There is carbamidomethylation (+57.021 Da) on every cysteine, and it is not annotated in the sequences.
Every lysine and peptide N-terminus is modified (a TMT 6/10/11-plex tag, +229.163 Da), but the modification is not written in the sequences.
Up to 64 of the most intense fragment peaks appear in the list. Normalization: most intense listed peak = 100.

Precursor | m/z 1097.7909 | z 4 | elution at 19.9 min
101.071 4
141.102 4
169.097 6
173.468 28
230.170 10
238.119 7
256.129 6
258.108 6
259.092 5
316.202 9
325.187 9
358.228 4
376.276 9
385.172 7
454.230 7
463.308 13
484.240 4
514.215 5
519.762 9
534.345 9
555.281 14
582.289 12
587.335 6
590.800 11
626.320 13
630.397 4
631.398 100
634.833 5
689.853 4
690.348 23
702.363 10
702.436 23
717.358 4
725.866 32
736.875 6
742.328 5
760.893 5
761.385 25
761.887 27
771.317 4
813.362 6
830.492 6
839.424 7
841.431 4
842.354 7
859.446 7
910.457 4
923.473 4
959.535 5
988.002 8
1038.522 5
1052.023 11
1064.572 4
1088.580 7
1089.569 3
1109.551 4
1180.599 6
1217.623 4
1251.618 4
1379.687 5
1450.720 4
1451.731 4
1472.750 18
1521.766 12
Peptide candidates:
* QTQN[Deamidated]HAQAAAQAAPVQEQPASVEEEAPSAEEEQAPASK picked at isotope +1, probable
Monoisotopic mass: 4386.1253 Da
Bond coverage: 26 of 37
Source protein: Putative high mobility group protein (CTHT_0060550, G0SF24)
Taxon: Chaetomium thermophilum
Measured neutral mass: 4387.134 Da (M+1 peak)
Order not fixed by the main ion series: T2-Q3, P14-V15, P19-A26, P27-A29
Annotated peaks:
* 101.07 = Q immonium
* 141.10 = internal-AP-CO
* 169.10 = internal-AP
* 230.17 = intact tag
* 238.12 = internal-PAS-H2O
* 256.13 = internal-PAS
* 258.11 = internal-QE
* 259.09 = internal-EE
* 316.20 = y4++
* 325.19 = internal-PVQ
* 358.23 = b1
* 376.28 = y1
* 385.17 = internal-EAPS
* 454.23 = internal-PVQE
* 463.31 = y2
* 484.24 = internal-PASVE
* 514.22 = internal-PSAEE
* 519.76 = b7++
* 534.35 = y3
* 555.28 = b8++
* 582.29 = b9-NH3++
* 587.34 = b3
* 590.80 = b9++
* 626.32 = b10++
* 631.40 = y4
* 690.35 = b11++
* 702.36 = b4
* 702.44 = y5
* 717.36 = b12-NH3++
* 725.87 = b12++
* 736.88 = y12++
* 761.39 = b13++
* 761.89 = b13++ 13C
* 830.49 = y6
* 839.42 = b5
* 859.45 = b15++
* 910.46 = b6
* 923.47 = b16++
* 959.54 = y7
* 988.00 = b17++
* 1038.52 = b7
* 1052.02 = b18++
* 1088.58 = y8
* 1109.55 = b8
* 1180.60 = b9
* 1217.62 = y9
* 1251.62 = b10
* 1379.69 = b11
* 1450.72 = b12
* 1451.73 = b12 13C
* 1472.75 = y12
* 1521.77 = b13

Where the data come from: Sample from Thermochaetoides thermophila. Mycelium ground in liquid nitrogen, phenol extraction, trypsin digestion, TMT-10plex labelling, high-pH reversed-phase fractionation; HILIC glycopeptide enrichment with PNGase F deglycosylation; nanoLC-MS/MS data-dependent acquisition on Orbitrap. Sample details: strain: CGMCC 3.17990; material: mycelium; medium: CCM medium; time: 3 days growth; temperature: 30, 50 and 55 °C mixed in one TMT set; fraction: 1. Digestion protease: trypsin. Instrument: Q Exactive Plus; fragmentation: HCD.